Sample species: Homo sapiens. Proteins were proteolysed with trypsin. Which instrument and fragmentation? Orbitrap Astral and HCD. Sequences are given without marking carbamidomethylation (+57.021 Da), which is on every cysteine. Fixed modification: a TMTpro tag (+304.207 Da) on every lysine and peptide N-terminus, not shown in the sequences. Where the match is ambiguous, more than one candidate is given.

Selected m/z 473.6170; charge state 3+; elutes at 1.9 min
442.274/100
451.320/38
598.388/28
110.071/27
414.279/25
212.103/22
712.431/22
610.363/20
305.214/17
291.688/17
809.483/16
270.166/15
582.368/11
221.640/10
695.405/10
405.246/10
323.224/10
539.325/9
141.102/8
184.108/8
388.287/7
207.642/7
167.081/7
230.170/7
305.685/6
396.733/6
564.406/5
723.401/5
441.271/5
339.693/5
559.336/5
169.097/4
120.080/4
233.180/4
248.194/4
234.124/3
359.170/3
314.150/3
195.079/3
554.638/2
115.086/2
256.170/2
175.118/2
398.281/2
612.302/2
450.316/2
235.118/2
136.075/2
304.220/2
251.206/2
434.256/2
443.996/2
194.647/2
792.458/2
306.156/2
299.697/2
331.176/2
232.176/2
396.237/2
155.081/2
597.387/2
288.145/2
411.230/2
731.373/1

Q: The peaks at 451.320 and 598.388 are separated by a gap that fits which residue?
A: Delta = 147.068; match: phenylalanine (F) (residue mass 147.068).

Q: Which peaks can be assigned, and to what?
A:
y1 451.320
y2 598.388
y2^2+ 299.697
y3 712.431
y4 809.483
y4^2+ 405.246
b1 442.274
b1^2+ 221.640
b2 539.325
b2^2+ 270.166
b3 610.363
b3^2+ 305.685
b5^2+ 411.230
y3-17 695.405
y4-17 792.458
y4-17^2+ 396.733
a1 414.279
a3 582.368
int PA-28 141.102
int PA 169.097
int PN-28 184.108
int PN 212.103
int PNF 359.170
immonium H 110.071
immonium F 120.080
cleaved tag 305.214

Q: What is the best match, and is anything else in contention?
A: HPAPNFK (98%)

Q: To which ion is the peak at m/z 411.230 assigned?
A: Identity of m/z 411.230: b5^2+ - the first 5 residues (HPAPN), charge 2+.

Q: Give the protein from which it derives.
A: Peroxiredoxin-1 (PRDX1, Q06830), residues 10 to 16.

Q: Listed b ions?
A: b1, b2, b3 and b5.